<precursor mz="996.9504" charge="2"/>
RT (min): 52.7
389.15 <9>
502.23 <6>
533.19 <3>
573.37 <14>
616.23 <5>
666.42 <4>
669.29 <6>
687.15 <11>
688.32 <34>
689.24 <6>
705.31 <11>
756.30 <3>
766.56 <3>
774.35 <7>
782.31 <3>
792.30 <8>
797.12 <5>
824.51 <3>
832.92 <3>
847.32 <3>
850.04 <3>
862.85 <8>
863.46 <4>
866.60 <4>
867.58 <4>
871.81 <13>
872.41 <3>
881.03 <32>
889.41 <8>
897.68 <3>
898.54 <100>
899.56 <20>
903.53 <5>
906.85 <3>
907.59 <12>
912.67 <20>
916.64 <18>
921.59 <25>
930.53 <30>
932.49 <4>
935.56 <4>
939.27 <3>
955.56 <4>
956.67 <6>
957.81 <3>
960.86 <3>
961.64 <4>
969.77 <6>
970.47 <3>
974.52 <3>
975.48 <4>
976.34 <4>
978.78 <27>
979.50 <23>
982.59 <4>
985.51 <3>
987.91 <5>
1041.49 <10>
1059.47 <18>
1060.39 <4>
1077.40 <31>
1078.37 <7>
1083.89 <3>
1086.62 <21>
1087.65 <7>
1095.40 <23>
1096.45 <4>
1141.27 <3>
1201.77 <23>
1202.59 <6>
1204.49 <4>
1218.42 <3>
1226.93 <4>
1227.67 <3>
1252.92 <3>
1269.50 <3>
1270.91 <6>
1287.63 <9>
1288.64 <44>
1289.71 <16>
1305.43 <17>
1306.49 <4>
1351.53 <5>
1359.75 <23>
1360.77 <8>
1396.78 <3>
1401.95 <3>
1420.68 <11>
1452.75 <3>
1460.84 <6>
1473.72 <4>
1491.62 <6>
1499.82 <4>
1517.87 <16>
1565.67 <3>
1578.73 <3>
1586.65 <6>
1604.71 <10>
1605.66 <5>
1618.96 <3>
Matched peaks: 389.15: y3 | 502.23: y4 | 533.19: b6 | 573.37: y5 | 616.23: b7-H2O | 687.15: b8-H2O | 688.32: y6 | 689.24: y6 iso1 | 705.31: b8 | 774.35: b9-H2O | 792.30: b9 | 881.03: b18++ | 889.41: b10-H2O | 898.54: y8 | 899.56: y8 iso1 | 930.53: b19++ | 982.59: y9-NH3 | 1077.40: b12-H2O | 1078.37: b12-H2O iso1 | 1086.62: y10 | 1087.65: y10 iso1 | 1095.40: b12 | 1096.45: b12 iso1 | 1201.77: y11 | 1202.59: y11 iso1 | 1287.63: b14-H2O | 1288.64: y12 | 1289.71: y12 iso1 | 1305.43: b14 | 1306.49: b14 iso1 | 1359.75: y13 | 1360.77: y13 iso1 | 1420.68: b15 | 1460.84: y14 | 1473.72: b16-H2O | 1491.62: b16 | 1499.82: y15-H2O | 1517.87: y15 | 1586.65: b17-H2O | 1604.71: b17 | 1605.66: b17 iso1 | 1618.96: y16
First choice: SGDDTGTASDSTPIDALRVD - 99%
PTMs: none
Monoisotopic mass: 1991.8920 Da
Precursor mass error: -2.9 ppm
Backbone bonds with an ion: 14 of 19
Precursor neutral mass: 1991.886 Da
Residues the ladder does not order: S1-D4, S11-T12, P13-I14

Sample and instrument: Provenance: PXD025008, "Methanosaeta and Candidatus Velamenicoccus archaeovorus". Sample conditions: run type: fraction series; organism: Methanosaeta and Candidatus Velamenicoccus archaeovorus (enrichment culture); material: cells; medium: methanogenic medium with limonene as carbon source; fraction: gel slice 10. The protease used was trypsin. Recorded with CID fragmentation (instrument: LTQ Orbitrap Velos). Low-resolution MS/MS; allow 0.5 m/z on fragment masses.